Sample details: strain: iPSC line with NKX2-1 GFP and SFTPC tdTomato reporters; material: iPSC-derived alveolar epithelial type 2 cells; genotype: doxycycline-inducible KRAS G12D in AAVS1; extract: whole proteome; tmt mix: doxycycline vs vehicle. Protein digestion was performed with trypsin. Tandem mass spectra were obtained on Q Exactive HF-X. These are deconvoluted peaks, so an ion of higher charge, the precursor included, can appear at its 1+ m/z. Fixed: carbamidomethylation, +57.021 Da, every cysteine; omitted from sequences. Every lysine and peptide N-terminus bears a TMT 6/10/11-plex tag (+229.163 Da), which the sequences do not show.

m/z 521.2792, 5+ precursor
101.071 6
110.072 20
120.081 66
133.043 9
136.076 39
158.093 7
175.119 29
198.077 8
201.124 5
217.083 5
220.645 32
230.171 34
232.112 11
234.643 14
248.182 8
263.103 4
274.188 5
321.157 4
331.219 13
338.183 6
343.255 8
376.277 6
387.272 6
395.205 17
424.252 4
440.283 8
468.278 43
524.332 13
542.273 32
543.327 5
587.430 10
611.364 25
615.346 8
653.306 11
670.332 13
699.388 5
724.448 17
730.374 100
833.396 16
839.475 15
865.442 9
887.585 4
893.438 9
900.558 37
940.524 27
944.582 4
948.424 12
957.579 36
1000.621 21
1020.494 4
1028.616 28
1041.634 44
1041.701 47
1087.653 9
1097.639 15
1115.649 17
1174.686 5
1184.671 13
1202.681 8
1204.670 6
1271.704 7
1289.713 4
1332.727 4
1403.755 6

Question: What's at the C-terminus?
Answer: Arginine [R].

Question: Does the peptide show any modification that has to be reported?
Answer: The answer is no.

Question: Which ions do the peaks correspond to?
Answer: imm. H (110.07), imm. C(cam) (133.04), y1-NH3+ (158.09), y1+ (175.12), cleaved tag (230.17), y2+ (274.19), ISH internal (338.18), y3+ (387.27), y4+ (524.33), b1+ (587.43), y5+ (611.36), y6+ (724.45), y7+ (839.48), b4+ (900.56), y8+ (940.52), b5+ (957.58), a6+ (1000.62), b6+ (1028.62), a7+ (1087.65), b7-H2O+ (1097.64), b7+ (1115.65), a8+ (1174.69), b8-H2O+ (1184.67), b8+ (1202.68), b9-H2O+ (1271.70), b9+ (1289.71), b10+ (1403.76)

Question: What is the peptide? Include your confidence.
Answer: KPTDGASSSNCVTDISHLVR 0.99